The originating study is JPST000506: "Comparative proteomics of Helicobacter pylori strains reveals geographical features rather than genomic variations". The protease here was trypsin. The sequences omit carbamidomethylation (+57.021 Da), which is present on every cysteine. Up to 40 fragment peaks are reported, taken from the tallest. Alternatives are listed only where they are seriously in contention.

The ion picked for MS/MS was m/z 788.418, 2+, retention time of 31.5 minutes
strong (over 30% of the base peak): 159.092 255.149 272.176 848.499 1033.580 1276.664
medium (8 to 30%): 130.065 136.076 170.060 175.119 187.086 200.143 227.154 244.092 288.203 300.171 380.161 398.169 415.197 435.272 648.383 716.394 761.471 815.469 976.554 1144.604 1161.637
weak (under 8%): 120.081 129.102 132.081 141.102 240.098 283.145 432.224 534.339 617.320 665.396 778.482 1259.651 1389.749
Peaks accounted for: immonium F = 120.081, immonium W = 159.092, y1 = 175.119, int(DQ) = 244.092, a2 = 272.176, y2 = 288.203, b2 = 300.171, b3 = 415.197, y3 = 435.272, y4 = 534.339, y5 = 648.383, y6 = 761.471, y7 = 848.499, y8 = 976.554, y9 = 1033.580, y10-NH3 = 1144.604, y10 = 1161.637, y11 = 1276.664, y12 = 1389.749
Candidate: WIDQGQSLNVFLR (low, 50%) or WIDQGQSINVFLR (low, 50%)
Precursor neutral mass: 1574.821 Da